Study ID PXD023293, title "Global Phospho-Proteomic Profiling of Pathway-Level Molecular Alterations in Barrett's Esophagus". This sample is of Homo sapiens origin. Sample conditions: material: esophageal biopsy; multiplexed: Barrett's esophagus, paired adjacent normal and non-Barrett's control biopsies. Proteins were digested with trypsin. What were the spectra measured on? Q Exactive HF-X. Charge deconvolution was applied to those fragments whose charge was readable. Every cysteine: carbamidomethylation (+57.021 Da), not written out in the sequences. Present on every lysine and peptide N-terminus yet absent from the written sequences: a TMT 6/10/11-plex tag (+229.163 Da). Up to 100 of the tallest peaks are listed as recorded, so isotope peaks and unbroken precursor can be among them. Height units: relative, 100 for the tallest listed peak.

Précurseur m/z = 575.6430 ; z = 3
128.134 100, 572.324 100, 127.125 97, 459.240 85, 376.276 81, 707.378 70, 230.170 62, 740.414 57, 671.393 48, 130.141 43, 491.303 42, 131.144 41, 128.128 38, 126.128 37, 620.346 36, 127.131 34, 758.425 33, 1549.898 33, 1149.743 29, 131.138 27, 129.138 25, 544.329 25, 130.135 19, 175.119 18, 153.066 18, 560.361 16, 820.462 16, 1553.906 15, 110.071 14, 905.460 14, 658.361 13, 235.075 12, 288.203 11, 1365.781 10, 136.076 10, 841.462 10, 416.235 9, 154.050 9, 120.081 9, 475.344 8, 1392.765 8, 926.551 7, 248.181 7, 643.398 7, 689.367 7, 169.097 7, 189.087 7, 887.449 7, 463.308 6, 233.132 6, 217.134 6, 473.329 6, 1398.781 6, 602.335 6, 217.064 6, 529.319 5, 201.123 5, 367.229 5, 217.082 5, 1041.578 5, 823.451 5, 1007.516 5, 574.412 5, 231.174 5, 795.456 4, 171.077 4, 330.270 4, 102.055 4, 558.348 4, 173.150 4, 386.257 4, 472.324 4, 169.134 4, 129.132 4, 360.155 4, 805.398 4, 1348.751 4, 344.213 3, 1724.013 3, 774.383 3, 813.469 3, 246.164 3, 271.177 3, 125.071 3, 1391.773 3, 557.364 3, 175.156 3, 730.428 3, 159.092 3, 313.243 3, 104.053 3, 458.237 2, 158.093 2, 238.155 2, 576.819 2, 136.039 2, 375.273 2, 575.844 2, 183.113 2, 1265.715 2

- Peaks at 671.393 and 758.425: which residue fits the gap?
  The peaks are 87.032 apart, matching serine (S) with residue mass 87.032.

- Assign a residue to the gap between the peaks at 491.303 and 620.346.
  The spacing of 129.043 matches glutamate (E), whose residue mass is 129.043.

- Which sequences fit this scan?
  NDIVSM(+15.99)ISEDK, probability 99%

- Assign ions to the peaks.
  102.055 is E immonium; 104.053 is M immonium; 126.128 is reporter; 127.125 is reporter; 127.131 is reporter; 128.128 is reporter; 128.134 is reporter; 129.132 is reporter; 129.138 is reporter; 130.135 is reporter; 130.141 is reporter; 131.138 is reporter; 131.144 is reporter; 183.113 is internal IS-H2O; 189.087 is internal SE-CO; 201.123 is internal IS; 217.064 is internal SM(+15.99)-H2O; 217.082 is internal SE; 230.170 is cleaved tag; 231.174 is cleaved tag isotope; 235.075 is internal SM(+15.99); 344.213 is b1; 376.276 is y1; 459.240 is b2; 491.303 is y2; 544.329 is a3; 572.324 is b3; 602.335 is y3-H2O; 620.346 is y3; 643.398 is a4; 671.393 is b4; 689.367 is y4-H2O; 707.378 is y4; 730.428 is a5; 740.414 is b5-H2O; 758.425 is b5; 820.462 is y5; 841.462 is b6-CH4SO; 887.449 is b6-H2O; 905.460 is b6; 1041.578 is b8-CH4SO

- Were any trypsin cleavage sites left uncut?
  No missed cleavages.

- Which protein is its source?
  Gastric triacylglycerol lipase (LIPF, P07098), residues 387 to 397.